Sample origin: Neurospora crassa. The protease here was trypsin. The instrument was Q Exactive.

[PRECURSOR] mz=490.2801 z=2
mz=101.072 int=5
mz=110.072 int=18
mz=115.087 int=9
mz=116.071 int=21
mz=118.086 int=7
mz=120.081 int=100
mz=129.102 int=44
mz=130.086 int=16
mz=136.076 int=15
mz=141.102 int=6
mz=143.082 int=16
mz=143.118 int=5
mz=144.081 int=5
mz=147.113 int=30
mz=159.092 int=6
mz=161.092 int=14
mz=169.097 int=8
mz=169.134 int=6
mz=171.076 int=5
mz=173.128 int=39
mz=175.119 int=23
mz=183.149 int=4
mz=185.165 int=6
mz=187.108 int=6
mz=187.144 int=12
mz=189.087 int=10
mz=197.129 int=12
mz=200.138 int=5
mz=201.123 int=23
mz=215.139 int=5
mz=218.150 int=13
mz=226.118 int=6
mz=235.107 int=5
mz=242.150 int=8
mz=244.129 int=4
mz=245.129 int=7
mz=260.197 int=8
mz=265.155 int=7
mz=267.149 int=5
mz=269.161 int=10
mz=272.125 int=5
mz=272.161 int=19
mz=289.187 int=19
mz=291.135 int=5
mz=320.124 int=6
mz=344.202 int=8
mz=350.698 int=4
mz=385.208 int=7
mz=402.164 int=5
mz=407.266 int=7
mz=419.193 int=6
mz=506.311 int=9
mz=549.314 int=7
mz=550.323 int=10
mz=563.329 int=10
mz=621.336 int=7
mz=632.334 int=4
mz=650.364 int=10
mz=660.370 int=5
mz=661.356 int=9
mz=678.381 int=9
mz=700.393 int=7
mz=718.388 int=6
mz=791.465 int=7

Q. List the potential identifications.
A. STIQE(me)FLK, highly likely, 90%

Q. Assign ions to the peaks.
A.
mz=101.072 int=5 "Imm-Q"
mz=110.072 int=18 "?"
mz=115.087 int=9 "?"
mz=116.071 int=21 "?"
mz=118.086 int=7 "?"
mz=120.081 int=100 "Imm-F"
mz=129.102 int=44 "y1-18"
mz=130.086 int=16 "y1-17"
mz=136.076 int=15 "?"
mz=141.102 int=6 "?"
mz=143.082 int=16 "?"
mz=143.118 int=5 "?"
mz=144.081 int=5 "?"
mz=147.113 int=30 "y1"
mz=159.092 int=6 "?"
mz=161.092 int=14 "a2"
mz=169.097 int=8 "?"
mz=169.134 int=6 "?"
mz=171.076 int=5 "b2-18"
mz=173.128 int=39 "?"
mz=175.119 int=23 "?"
mz=183.149 int=4 "?"
mz=185.165 int=6 "?"
mz=187.108 int=6 "?"
mz=187.144 int=12 "?"
mz=189.087 int=10 "b2"
mz=197.129 int=12 "?"
mz=200.138 int=5 "?"
mz=201.123 int=23 "?"
mz=215.139 int=5 "?"
mz=218.150 int=13 "?"
mz=226.118 int=6 "?"
mz=235.107 int=5 "?"
mz=242.150 int=8 "?"
mz=244.129 int=4 "?"
mz=245.129 int=7 "?"
mz=260.197 int=8 "y2"
mz=265.155 int=7 "?"
mz=267.149 int=5 "y4-17^2"
mz=269.161 int=10 "?"
mz=272.125 int=5 "?"
mz=272.161 int=19 "?"
mz=289.187 int=19 "?"
mz=291.135 int=5 "?"
mz=320.124 int=6 "?"
mz=344.202 int=8 "?"
mz=350.698 int=4 "?"
mz=385.208 int=7 "internal-IQE(me)"
mz=402.164 int=5 "?"
mz=407.266 int=7 "y3"
mz=419.193 int=6 "internal-QE(me)F"
mz=506.311 int=9 "?"
mz=549.314 int=7 "?"
mz=550.323 int=10 "y4"
mz=563.329 int=10 "?"
mz=621.336 int=7 "?"
mz=632.334 int=4 "?"
mz=650.364 int=10 "?"
mz=660.370 int=5 "y5-18"
mz=661.356 int=9 "y5-17"
mz=678.381 int=9 "y5"
mz=700.393 int=7 "?"
mz=718.388 int=6 "?"
mz=791.465 int=7 "y6"

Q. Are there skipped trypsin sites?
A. The peptide contains none.

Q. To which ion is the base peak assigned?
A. m/z 120.081 is labelled Imm-F, which refers to the immonium ion of phenylalanine.